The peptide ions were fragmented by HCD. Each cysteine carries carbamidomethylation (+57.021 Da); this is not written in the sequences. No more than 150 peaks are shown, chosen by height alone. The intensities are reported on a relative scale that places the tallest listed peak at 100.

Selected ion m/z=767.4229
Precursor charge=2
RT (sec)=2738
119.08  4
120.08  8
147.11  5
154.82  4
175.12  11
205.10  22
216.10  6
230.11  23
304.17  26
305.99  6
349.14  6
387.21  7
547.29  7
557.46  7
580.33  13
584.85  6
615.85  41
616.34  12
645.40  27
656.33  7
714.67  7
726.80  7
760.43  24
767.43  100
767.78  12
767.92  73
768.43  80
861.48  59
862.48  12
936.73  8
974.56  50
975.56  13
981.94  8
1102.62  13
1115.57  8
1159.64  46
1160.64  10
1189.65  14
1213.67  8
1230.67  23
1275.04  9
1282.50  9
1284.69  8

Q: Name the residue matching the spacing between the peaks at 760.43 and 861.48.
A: Observed difference: 101.05. Matching residue: threonine (T). Residue mass: 101.05.

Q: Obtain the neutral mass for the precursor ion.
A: Using (m/z − 1.00728) × 2, the mass is 1532.831 Da.

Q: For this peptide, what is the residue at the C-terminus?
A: Arginine (R)

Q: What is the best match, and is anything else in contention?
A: FGVAGQLTDTQIKR - firm

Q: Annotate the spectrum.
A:
120.08: immonium F
175.12: y1
205.10: b2
230.11: int TQ
304.17: b3
580.33: y10 2+
615.85: y11 2+
645.40: y5
760.43: y6
767.43: precursor 2+
861.48: y7
974.56: y8
975.56: y8 isotope
1102.62: y9
1159.64: y10
1160.64: y10 isotope
1213.67: y11-NH3
1230.67: y11